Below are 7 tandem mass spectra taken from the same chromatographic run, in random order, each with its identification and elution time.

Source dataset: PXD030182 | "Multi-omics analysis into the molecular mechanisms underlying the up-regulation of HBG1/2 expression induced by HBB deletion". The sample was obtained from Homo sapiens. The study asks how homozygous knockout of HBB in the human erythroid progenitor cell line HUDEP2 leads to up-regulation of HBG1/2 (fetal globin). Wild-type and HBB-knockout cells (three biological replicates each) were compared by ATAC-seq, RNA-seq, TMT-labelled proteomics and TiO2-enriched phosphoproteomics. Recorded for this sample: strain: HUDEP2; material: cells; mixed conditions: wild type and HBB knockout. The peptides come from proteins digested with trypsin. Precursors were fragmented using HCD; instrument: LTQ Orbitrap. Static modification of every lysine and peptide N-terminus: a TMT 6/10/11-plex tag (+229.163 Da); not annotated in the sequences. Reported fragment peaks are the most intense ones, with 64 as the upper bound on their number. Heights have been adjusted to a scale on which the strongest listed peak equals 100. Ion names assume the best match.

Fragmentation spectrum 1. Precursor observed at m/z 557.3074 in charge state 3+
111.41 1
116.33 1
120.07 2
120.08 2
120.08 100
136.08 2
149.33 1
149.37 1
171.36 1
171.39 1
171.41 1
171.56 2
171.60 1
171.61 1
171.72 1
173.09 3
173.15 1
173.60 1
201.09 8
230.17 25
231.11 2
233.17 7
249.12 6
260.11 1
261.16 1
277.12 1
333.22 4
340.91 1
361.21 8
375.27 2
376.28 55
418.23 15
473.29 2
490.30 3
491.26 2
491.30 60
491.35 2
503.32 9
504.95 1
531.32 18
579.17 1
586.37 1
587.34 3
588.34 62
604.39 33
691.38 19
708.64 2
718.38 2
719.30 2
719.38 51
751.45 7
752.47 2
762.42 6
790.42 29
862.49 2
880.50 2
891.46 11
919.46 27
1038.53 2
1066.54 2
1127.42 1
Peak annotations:
376.28,y1
491.30,y2
604.39,y3
751.45,y4
880.50,y5
361.21,b1
418.23,b2
531.32,b3
588.34,b4
719.38,b5
790.42,b6
919.46,b7
473.29,y2-H2O
586.37,y3-H2O
862.49,y5-H2O
333.22,a1
503.32,a3
691.38,a5
762.42,a6
891.46,a7
173.09,internal-AE-CO
201.09,internal-AE
249.12,internal-EF-CO
260.11,internal-GMA
277.12,internal-EF
120.08,imm(F)
230.17,intact tag
What it could be:
  MGIGMAEFLDK: 0.99
tR = 111.6 min

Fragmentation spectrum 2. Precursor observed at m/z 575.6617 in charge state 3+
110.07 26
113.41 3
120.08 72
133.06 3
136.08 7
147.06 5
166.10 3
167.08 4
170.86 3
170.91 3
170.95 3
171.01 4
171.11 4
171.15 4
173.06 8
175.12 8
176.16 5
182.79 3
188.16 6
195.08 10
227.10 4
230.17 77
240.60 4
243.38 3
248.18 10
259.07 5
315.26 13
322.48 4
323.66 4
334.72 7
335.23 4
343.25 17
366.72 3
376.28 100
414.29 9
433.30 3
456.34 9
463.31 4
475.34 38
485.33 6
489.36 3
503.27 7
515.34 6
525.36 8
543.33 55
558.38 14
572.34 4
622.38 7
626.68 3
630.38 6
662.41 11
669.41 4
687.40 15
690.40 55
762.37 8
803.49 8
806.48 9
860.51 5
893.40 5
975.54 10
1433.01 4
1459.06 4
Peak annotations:
376.28,y1
475.34,y2
622.38,y3
343.25,b1
414.29,b2
543.33,b3
690.40,b4
803.49,b5
860.51,b6
975.54,b7
558.38,y3-CH4SO
315.26,a1
515.34,a3
662.41,a4
171.11,internal-LG
173.06,internal-GD
120.08,imm(F)
230.17,intact tag
What it could be:
  LAEFLGDQM[Oxidation]VK: 0.99
tR = 98.4 min

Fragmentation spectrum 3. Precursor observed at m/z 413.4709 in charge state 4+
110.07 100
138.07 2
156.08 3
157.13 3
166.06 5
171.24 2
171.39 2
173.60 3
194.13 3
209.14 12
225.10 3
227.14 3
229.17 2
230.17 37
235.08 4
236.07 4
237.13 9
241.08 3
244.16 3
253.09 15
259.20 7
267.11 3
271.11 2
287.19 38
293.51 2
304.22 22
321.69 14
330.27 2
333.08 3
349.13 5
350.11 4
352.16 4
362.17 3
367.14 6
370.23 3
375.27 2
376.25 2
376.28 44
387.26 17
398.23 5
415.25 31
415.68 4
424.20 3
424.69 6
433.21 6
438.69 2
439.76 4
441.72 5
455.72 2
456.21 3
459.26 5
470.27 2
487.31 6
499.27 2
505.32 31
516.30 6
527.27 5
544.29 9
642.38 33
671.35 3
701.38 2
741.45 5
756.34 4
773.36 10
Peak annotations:
376.28,y1
505.32,y2
642.38,y3
321.69,y3(2+)
741.45,y4
439.76,y5(2+)
293.51,y5(3+)
287.19,b1
415.25,b2
544.29,b3
773.36,b5
455.72,b6(2+)
487.31,y2-H2O
244.16,y2-H2O(2+)
398.23,b2-NH3
527.27,b3-NH3
756.34,b5-NH3
259.20,a1
387.26,a2
516.30,a3
209.14,internal-HV-CO
225.10,internal-DH-CO
237.13,internal-HV
253.09,internal-DH
267.11,internal-HE
352.16,internal-DHV
367.14,internal-NDH
110.07,imm(H)
230.17,intact tag
What it could be:
  GQENDHVHEK: 0.99
tR = 18.9 min

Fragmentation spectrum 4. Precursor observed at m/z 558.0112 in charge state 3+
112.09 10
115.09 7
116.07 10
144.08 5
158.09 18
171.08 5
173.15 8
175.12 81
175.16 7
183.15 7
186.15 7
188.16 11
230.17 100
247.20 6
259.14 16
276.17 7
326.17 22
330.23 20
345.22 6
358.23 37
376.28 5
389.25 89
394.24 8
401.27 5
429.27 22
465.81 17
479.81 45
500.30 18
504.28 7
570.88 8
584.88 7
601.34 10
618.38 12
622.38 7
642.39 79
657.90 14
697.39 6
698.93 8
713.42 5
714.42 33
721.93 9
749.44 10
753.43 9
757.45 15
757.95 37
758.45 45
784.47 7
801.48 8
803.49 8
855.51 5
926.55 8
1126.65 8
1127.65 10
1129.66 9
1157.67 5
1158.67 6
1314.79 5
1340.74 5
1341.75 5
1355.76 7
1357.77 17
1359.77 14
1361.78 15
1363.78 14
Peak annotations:
175.12,y1
276.17,y2
389.25,y3
504.28,y4
714.42,y6
622.38,y9(2+)
1314.79,y10
657.90,y10(2+)
358.23,b1
429.27,b2
500.30,b3
479.81,b5(2+)
584.88,b7(2+)
642.39,b8(2+)
698.93,b9(2+)
158.09,y1-NH3
259.14,y2-NH3
697.39,y6-NH3
330.23,a1
401.27,a2
326.17,internal-PLD
112.09,imm(R-NH3)
230.17,intact tag
What it could be:
  QAATKPLDLTR: 0.99
tR = 58.0 min

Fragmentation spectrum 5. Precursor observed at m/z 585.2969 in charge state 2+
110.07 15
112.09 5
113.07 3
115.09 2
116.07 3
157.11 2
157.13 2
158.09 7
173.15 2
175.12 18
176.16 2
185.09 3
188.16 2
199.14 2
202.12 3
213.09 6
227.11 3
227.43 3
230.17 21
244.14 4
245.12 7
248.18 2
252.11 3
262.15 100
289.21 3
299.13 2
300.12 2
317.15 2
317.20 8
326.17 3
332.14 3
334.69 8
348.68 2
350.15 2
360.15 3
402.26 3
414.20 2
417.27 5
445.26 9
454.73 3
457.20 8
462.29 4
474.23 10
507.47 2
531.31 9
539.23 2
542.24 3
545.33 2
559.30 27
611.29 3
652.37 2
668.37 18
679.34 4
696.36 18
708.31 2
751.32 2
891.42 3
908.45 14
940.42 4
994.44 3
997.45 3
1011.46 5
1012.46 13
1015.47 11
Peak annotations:
175.12,y1
262.15,y2
474.23,y4
611.29,y5
317.20,b1
445.26,b2
559.30,b3
696.36,b4
348.68,b4(2+)
908.45,b6
454.73,b6(2+)
157.11,y1-H2O
158.09,y1-NH3
244.14,y2-H2O
245.12,y2-NH3
360.15,y3-NH3
457.20,y4-NH3
708.31,y6-NH3
679.34,b4-NH3
891.42,b6-NH3
289.21,a1
417.27,a2
531.31,a3
668.37,a4
185.09,internal-PD-CO
213.09,internal-PD
252.11,internal-NH
300.12,internal-PDS
350.15,internal-HPD
110.07,imm(H)
112.09,imm(R-NH3)
230.17,intact tag
What it could be:
  SQNHPDSR: 0.99
tR = 10.3 min

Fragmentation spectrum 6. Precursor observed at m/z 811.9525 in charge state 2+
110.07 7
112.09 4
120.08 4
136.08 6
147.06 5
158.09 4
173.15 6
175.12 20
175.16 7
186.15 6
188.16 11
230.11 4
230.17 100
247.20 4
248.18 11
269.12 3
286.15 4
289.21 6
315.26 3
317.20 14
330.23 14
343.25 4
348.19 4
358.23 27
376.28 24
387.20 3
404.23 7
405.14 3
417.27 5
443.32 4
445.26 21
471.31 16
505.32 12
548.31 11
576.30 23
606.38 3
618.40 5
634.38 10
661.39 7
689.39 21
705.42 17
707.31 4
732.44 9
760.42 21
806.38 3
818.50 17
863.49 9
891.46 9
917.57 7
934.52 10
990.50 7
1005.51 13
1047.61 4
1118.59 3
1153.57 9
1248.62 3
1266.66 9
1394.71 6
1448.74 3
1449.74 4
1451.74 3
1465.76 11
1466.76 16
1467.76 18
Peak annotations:
376.28,y1
505.32,y2
618.40,y3
732.44,y4
863.49,y5
934.52,y6
1047.61,y7
317.20,b1
445.26,b2
576.30,b3
689.39,b4
760.42,b5
891.46,b6
1005.51,b7
1118.59,b8
289.21,a1
417.27,a2
548.31,a3
661.39,a4
230.17,intact tag
What it could be:
  SQMLAMNIEK: 0.99
tR = 83.9 min

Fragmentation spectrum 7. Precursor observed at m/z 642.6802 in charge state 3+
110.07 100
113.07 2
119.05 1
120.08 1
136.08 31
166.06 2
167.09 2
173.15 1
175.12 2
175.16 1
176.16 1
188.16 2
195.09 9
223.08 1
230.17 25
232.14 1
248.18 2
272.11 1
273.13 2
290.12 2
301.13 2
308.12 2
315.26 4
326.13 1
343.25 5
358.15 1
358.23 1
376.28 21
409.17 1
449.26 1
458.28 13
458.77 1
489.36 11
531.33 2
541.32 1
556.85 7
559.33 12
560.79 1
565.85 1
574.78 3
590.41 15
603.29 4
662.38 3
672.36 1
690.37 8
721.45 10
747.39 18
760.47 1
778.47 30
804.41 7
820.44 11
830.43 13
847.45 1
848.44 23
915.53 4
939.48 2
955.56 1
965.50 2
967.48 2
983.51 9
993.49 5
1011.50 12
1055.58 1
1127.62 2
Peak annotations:
376.28,y1
489.36,y2
590.41,y3
721.45,y4
778.47,y5
915.53,y6
343.25,b1
458.28,b2
559.33,b3
690.37,b4
747.39,b5
848.44,b6
1011.50,b7
574.78,b8(2+)
603.29,b9(2+)
449.26,y6-H2O(2+)
541.32,b3-H2O
672.36,b4-H2O
830.43,b6-H2O
993.49,b7-H2O
315.26,a1
531.33,a3
662.38,a4
820.44,a6
983.51,a7
167.09,internal-HG-CO
195.09,internal-HG
272.11,internal-TMG-H2O
273.13,internal-YH-CO
290.12,internal-TMG
301.13,internal-YH
326.13,internal-HGM
358.15,internal-YHG
110.07,imm(H)
136.08,imm(Y)
230.17,intact tag
What it could be:
  IDTMGTYHGMTLK: 0.99
tR = 78.5 min